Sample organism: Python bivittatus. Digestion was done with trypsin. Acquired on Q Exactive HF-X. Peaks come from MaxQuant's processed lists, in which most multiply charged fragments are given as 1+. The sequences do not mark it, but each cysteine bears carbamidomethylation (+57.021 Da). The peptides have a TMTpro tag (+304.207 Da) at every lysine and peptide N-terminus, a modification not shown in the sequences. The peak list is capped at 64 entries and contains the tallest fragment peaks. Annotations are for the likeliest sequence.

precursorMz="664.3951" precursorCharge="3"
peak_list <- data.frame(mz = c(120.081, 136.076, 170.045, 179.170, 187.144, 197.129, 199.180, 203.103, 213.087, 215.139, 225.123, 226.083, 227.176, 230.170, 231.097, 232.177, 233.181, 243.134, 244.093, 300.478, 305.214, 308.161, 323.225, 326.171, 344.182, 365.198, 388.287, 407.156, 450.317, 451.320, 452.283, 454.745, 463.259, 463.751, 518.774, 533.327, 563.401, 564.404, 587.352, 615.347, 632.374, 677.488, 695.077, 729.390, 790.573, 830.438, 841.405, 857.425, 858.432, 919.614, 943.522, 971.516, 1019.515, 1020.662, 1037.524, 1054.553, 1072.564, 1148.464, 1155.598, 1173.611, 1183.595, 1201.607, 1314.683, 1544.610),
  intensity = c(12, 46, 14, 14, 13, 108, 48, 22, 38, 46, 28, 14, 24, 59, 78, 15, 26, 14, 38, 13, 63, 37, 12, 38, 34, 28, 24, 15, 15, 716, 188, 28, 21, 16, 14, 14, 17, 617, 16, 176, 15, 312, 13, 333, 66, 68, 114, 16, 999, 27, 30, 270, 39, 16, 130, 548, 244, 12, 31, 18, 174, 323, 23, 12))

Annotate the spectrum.
  120.081 imm. F
  136.076 imm. Y
  187.144 internal LT-CO
  197.129 internal LT-H2O
  199.180 internal IL-CO
  203.103 internal TE-CO
  213.087 internal TE-H2O
  215.139 internal LT
  225.123 internal EL-H2O
  226.083 internal NE-H2O
  227.176 internal IL
  231.097 internal TE
  243.134 internal EL
  244.093 internal NE
  305.214 tag ion
  326.171 internal ELT-H2O
  344.182 internal ELT
  407.156 internal YNE
  451.320 y1
  452.283 b1
  564.404 y2
  587.352 a2
  615.347 b2
  677.488 y3
  729.390 b3
  790.573 y4
  830.438 a4
  841.405 b4-NH3
  858.432 b4
  919.614 y5
  943.522 a5
  971.516 b5
  1020.662 y6
  1054.553 b6-H2O
  1072.564 b6
  1173.611 a7
  1183.595 b7-H2O
  1201.607 b7
  1314.683 b8

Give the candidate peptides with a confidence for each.
FYNELTEILLK
Assignment confidence: confident
Other candidates: -

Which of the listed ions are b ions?
b1, b2, b3, b4, b5, b6, b7 and b8.

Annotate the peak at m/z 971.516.
m/z 971.516 corresponds to b5, i.e. the first 5 residues (FYNEL), charge 1+.